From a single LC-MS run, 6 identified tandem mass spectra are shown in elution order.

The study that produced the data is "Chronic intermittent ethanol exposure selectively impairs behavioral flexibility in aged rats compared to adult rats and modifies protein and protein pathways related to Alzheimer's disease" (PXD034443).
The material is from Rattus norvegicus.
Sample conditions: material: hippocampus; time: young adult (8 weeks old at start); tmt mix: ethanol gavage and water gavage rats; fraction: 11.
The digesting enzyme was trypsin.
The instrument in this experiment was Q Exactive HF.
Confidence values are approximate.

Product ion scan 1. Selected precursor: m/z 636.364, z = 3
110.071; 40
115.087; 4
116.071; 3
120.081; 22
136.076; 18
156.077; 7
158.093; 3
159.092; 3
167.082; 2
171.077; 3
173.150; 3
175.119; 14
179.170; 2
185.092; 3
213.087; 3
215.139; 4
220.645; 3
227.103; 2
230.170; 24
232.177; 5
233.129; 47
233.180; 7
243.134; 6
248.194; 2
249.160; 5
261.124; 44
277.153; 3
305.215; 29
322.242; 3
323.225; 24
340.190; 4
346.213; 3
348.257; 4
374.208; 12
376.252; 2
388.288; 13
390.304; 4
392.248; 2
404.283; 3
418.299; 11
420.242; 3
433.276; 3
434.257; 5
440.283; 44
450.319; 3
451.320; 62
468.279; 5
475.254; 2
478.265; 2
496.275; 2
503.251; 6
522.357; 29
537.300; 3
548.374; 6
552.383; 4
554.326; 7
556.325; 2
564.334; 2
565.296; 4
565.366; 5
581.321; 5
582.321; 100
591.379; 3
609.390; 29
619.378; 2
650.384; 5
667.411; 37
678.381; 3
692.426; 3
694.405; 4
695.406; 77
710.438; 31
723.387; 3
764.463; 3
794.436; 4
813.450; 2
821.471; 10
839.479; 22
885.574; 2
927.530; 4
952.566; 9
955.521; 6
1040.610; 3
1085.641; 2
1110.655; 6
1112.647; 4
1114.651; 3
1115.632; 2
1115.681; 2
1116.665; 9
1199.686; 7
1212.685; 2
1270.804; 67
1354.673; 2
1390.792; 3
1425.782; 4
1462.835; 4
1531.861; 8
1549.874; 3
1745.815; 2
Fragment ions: 582.321 -> b2 | 695.406 -> b3 | 451.320 -> y1 | 233.129 -> int(PY-CO) | 261.124 -> int(PY) | 440.283 -> a1 | 667.411 -> a3 | 710.438 -> y4 | 609.390 -> y3 | 305.215 -> cleaved tag | 522.357 -> y2 | 839.479 -> y5 | 136.076 -> imm. Y | 374.208 -> int(IPY) | 821.471 -> y5-H2O | 952.566 -> y6 | 554.326 -> a2 | 503.251 -> int(PYIE) | 955.521 -> b5 | 243.134 -> int(IE) | 249.160 -> int(YI-CO) | 468.279 -> b1 | 215.139 -> int(IE-CO) | 927.530 -> a5 | 565.296 -> b2-NH3 | 692.426 -> y4-H2O | 591.379 -> y3-H2O | 678.381 -> b3-NH3 | 277.153 -> int(YI) | 420.242 -> y5++ | 1115.632 -> y7 | 1212.685 -> y8
Peptide: [TMTpro]-YNIPYIETSAK[TMTpro]
Reliability: secure
Chemical formula: C76[13C]14H141N15[15N]4O25
Share of listed intensity explained: 61%
Bond coverage: 10 of 10
Source protein: Ras-related protein M-Ras (Mras, P97538)
Observed mass: 1906.070 Da

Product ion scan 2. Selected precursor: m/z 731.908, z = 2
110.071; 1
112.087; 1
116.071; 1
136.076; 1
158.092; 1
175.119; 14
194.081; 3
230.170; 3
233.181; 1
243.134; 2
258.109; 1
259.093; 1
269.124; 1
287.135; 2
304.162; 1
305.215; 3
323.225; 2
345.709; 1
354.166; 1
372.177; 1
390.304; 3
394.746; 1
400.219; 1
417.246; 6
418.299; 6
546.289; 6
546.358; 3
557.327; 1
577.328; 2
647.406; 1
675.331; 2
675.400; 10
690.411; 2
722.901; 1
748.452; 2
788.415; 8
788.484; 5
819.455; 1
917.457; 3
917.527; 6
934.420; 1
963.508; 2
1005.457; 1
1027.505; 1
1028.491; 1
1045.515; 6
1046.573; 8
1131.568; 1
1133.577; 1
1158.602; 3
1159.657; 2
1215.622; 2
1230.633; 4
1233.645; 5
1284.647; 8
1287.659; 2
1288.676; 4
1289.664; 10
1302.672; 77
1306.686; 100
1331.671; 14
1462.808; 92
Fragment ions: 1462.808 -> p | 175.119 -> y1 | 675.400 -> b3 | 788.415 -> y6 | 1046.573 -> b6 | 546.289 -> y4 | 417.246 -> y3 | 917.527 -> b5 | 418.299 -> b1 | 1045.515 -> y8 | 788.484 -> b4 | 546.358 -> b2 | 305.215 -> cleaved tag | 390.304 -> a1 | 917.457 -> y7 | 287.135 -> y2-NH3 | 1159.657 -> b7 | 675.331 -> y5 | 158.092 -> y1-NH3 | 647.406 -> a3 | 1028.491 -> y8-NH3 | 304.162 -> y2 | 1027.505 -> y8-H2O | 400.219 -> y3-NH3 | 112.087 -> imm. R-NH3 | 722.901 -> p-H2O++ | 372.177 -> int(EIE) | 354.166 -> int(EIE-H2O)
Peptide: [TMTpro]-LQEIEELER
Reliability: secure
Chemical formula: C57[13C]7H108N14[15N]2O22
Share of listed intensity explained: 43%
Bond coverage: 8 of 8
Source protein: non-specific serine/threonine protein kinase (Srpk2, A0A8I6GM61)
Observed mass: 1461.801 Da

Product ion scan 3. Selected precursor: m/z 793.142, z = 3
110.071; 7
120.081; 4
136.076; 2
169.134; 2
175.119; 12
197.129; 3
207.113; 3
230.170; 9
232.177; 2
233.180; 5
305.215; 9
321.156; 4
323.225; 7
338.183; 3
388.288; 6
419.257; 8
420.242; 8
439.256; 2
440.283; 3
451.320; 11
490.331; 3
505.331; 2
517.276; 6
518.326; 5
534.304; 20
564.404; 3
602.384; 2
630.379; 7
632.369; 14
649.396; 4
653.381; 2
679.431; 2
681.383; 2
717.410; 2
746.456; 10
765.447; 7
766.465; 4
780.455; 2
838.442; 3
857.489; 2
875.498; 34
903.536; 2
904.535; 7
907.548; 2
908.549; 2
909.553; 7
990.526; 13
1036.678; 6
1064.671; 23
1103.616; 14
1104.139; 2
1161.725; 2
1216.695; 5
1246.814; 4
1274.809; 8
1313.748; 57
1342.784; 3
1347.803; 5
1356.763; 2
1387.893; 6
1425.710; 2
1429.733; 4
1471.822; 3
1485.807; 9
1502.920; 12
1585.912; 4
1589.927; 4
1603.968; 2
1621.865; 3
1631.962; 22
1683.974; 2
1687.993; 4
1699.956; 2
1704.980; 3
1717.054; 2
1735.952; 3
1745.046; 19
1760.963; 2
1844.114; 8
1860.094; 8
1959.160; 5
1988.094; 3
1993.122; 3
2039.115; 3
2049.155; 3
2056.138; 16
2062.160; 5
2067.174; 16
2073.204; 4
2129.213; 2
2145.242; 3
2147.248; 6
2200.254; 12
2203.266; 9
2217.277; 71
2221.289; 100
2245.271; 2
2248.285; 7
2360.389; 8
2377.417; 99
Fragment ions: 2377.417 -> p | 1313.748 -> y11 | 875.498 -> y7 | 1064.671 -> b4 | 1631.962 -> b9 | 534.304 -> y4 | 1745.046 -> b10 | 632.369 -> b3 | 1103.616 -> y9 | 990.526 -> y8 | 1502.920 -> b8 | 175.119 -> y1 | 746.456 -> y6 | 305.215 -> cleaved tag | 1844.114 -> b11 | 419.257 -> b1 | 1860.094 -> y13 | 1274.809 -> b6 | 517.276 -> y4-NH3 | 1036.678 -> a4 | 1387.893 -> b7 | 1959.160 -> y14 | 1216.695 -> y10 | 518.326 -> b2 | 321.156 -> y2-NH3 | 1246.814 -> a6 | 490.331 -> a2 | 338.183 -> y2 | 136.076 -> imm. Y | 1603.968 -> a9 | 857.489 -> y7-H2O | 1717.054 -> a10 | 439.256 -> int(PLLD) | 681.383 -> int(PLLDEI) | 1161.725 -> b5
Peptide: [TMTpro]-NVNK[TMTpro]PLLDEIVPVYR
Reliability: secure
Chemical formula: C97[13C]14H183N23[15N]4O29
Share of listed intensity explained: 50%
Bond coverage: 13 of 14
Source protein: Golgi resident protein GCP60 (Acbd3, Q7TNY6)
Observed mass: 2376.404 Da

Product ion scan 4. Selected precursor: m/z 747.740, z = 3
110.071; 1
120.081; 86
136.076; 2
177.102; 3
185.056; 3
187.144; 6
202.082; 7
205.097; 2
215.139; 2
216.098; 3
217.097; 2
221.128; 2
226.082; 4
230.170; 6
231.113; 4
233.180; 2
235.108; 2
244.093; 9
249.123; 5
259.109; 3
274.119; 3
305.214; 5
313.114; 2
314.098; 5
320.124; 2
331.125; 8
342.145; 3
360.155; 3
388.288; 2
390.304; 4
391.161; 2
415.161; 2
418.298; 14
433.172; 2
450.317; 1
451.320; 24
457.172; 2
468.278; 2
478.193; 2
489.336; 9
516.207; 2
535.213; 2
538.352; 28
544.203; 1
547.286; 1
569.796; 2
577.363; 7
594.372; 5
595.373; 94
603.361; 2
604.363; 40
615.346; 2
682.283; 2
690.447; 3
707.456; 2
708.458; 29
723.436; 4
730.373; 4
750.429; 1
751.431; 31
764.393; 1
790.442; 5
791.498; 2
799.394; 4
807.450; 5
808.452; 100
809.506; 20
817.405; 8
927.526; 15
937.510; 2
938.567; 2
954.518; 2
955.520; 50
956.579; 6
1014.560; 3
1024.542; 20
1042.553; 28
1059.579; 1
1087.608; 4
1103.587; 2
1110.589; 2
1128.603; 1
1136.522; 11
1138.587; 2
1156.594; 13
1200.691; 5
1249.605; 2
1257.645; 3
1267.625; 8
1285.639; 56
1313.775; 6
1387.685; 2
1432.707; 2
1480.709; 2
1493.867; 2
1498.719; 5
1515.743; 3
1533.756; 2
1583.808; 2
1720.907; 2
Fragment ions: 808.452 -> b5 | 595.373 -> y3 | 120.081 -> imm. F | 1285.639 -> b9 | 955.520 -> b6 | 604.363 -> b3 | 751.431 -> b4 | 708.458 -> y4 | 1042.553 -> b7 | 538.352 -> y2 | 451.320 -> y1 | 809.506 -> y5 | 1024.542 -> b7-H2O | 927.526 -> a6 | 418.298 -> b1 | 1156.594 -> b8 | 489.336 -> b2 | 244.093 -> int(NE) | 1267.625 -> b9-H2O | 331.125 -> int(SNE) | 202.082 -> int(SN) | 577.363 -> y3-H2O | 187.144 -> int(TL-CO) | 956.579 -> y6 | 305.214 -> cleaved tag | 249.123 -> int(FT) | 790.442 -> b5-H2O | 231.113 -> int(FT-H2O) | 226.082 -> int(NE-H2O) | 390.304 -> a1 | 723.436 -> a4 | 1515.743 -> b11-H2O | 1014.560 -> a7 | 177.102 -> int(FG-CO) | 1257.645 -> a9 | 216.098 -> int(NE-CO) | 690.447 -> y4-H2O | 791.498 -> y5-H2O | 938.567 -> y6-H2O | 1533.756 -> b11 | 215.139 -> int(TL) | 1138.587 -> b8-H2O | 205.097 -> int(FG) | 217.097 -> int(FS-H2O) | 320.124 -> int(DFG) | 221.128 -> int(FT-CO) | 478.193 -> int(FSNE) | 391.161 -> int(NEF) | 235.108 -> int(FS) | 937.510 -> b6-H2O | 1432.707 -> b10 | 313.114 -> int(SNE-H2O) | 1128.603 -> a8
Peptide: [TMTpro]-IADFGFSNEFTLGSK[TMTpro]
Reliability: secure
Chemical formula: C91[13C]14H159N19[15N]4O30
Share of listed intensity explained: 85%
Bond coverage: 14 of 14
Source protein: MAP/microtubule affinity-regulating kinase 4 (Mark4, D4A6T9)
Observed mass: 2240.198 Da

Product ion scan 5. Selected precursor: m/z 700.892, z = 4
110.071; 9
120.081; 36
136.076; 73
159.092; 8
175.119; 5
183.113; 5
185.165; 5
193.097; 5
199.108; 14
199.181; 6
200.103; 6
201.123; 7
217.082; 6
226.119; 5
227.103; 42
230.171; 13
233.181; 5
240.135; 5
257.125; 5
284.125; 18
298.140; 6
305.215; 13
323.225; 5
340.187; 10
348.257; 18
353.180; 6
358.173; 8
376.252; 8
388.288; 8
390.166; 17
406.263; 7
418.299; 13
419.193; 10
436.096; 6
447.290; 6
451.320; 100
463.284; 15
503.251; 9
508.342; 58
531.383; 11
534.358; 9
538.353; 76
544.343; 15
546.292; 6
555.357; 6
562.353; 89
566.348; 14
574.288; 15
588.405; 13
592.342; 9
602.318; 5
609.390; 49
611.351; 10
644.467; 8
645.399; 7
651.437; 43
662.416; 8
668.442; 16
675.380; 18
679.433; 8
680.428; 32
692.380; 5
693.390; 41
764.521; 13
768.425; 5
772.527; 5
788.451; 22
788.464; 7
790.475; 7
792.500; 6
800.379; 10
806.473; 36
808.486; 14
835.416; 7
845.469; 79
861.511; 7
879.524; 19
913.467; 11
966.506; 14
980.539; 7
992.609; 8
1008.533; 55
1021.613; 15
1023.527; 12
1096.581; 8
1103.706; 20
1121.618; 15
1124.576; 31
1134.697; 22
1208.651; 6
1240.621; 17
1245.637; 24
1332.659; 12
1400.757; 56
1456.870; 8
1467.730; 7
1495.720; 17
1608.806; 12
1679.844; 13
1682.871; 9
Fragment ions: 451.320 -> y1 | 538.353 -> y2 | 136.076 -> imm. Y | 651.437 -> y3 | 693.390 -> b3 | 806.473 -> b4 | 1124.576 -> b7 | 1103.706 -> y7 | 675.380 -> b3-H2O | 390.166 -> int(PEY) | 1495.720 -> b10-H2O | 574.288 -> int(PEYLA) | 966.506 -> b5 | 305.215 -> cleaved tag | 764.521 -> y4 | 1679.844 -> b12-H2O | 1023.527 -> b6 | 1608.806 -> b11-H2O | 1332.659 -> b9-H2O | 340.187 -> int(PEI) | 592.342 -> b2 | 503.251 -> int(PEYL) | 159.092 -> imm. W | 1096.581 -> a7 | 788.464 -> b4-H2O | 406.263 -> b1 | 790.475 -> y11++ | 298.140 -> int(APE)
Peptide: [TMTpro]-TWTLC[Carbamidomethyl]GTPEYLAPEIILSK[TMTpro]
Reliability: secure
Chemical formula: C117[13C]14H208N24[15N]4O36S
Share of listed intensity explained: 37%
Bond coverage: 13 of 18
Observed mass: 2799.539 Da

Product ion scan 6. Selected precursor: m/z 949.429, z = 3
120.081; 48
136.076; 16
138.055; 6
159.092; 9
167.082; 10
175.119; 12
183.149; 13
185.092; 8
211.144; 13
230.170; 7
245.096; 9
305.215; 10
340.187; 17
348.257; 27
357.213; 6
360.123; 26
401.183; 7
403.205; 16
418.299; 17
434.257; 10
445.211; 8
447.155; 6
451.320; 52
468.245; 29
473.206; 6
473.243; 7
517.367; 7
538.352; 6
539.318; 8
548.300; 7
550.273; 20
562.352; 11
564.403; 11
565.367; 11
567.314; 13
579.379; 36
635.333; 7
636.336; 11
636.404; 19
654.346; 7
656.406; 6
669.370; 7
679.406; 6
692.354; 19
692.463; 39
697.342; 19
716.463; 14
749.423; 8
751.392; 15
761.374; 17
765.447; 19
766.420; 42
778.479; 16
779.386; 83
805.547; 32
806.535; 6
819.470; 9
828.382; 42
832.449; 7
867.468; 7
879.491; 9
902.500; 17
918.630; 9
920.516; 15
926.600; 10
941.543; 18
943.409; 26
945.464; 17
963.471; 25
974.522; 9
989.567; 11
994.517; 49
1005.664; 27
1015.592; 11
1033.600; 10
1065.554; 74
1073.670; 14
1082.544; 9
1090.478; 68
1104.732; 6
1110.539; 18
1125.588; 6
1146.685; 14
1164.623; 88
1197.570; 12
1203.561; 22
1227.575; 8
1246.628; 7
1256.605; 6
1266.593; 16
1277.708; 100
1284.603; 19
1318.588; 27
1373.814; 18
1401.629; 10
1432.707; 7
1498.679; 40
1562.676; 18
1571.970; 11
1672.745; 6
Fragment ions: 779.386 -> b6 | 1090.478 -> y10 | 120.081 -> imm. F | 828.382 -> y8 | 1498.679 -> y14-CH4SO | 1318.588 -> y12 | 360.123 -> int(PM[Oxidation]D) | 943.409 -> y9 | 963.471 -> b8 | 1203.561 -> y11 | 550.273 -> y6 | 1284.603 -> b11 | 692.354 -> b5 | 697.342 -> y7 | 1562.676 -> y14 | 1110.539 -> b9 | 761.374 -> b6-H2O | 945.464 -> b8-H2O | 403.205 -> y5 | 1266.593 -> b11-H2O | 751.392 -> a6 | 175.119 -> y1 | 1197.570 -> b10 | 305.215 -> cleaved tag | 434.257 -> b1 | 1401.629 -> y13-CH4SO | 1082.544 -> a9 | 548.300 -> b3 | 635.333 -> b4 | 473.206 -> int(PM[Oxidation]DI) | 447.155 -> int(SPM[Oxidation]D) | 1672.745 -> y16-CH4SO | 1256.605 -> a11
Peptide: [TMTpro]-EGGSGSPSFSSPM[Oxidation]DIFDMFFGGGGR
Reliability: secure
Chemical formula: C118[13C]7H181N29[15N]2O41S2
Share of listed intensity explained: 38%
Bond coverage: 18 of 24
Source protein: DnaJ (Hsp40) homolog, subfamily A, member 4 (Dnaja4, Q4QR73)
Observed mass: 2845.265 Da